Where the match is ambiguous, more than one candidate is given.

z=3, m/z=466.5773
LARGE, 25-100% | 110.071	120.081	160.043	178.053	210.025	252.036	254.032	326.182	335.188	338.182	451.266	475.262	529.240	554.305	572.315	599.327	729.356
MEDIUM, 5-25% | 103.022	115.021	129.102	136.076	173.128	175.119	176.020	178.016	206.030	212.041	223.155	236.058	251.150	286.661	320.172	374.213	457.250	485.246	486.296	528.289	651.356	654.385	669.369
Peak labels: 572.315 (y(5)), 338.182 (b(3)), 729.356 (b(6)), 554.305 (y(5)-18), 326.182 (y(6)-18^2), 475.262 (y(4)), 110.071 (imm H), 529.240 (HIYD internal), 335.188 (y(6)^2), 451.266 (b(4)), 136.076 (imm Y), 251.150 (LH internal), 175.119 (y(1)), 286.661 (y(5)^2), 374.213 (y(3)), 223.155 (LH-28 internal), 651.356 (y(6)-18), 320.172 (b(3)-18), 669.369 (y(6)), 173.128 (a(2)), 457.250 (y(4)-18)
Sequences that fit:
1) SLHIYDPPTQAR [99%]
PTMs: none
Mass error: +0.1 ppm
Share of listed intensity explained: 55%
Backbone bonds with an ion: 7 of 11
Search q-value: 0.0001
Species: Drosophila melanogaster
Observed mass: 1396.710 Da
Order not fixed by the main ion series: S1-H3, Y5-D6, Q10-A11

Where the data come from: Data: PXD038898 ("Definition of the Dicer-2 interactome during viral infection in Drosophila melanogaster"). Organism(s): Drosophila melanogaster. Sample conditions: material: whole adult flies; extract: anti-GFP immunoprecipitate. The sample was digested using trypsin. The instrument was Q Exactive.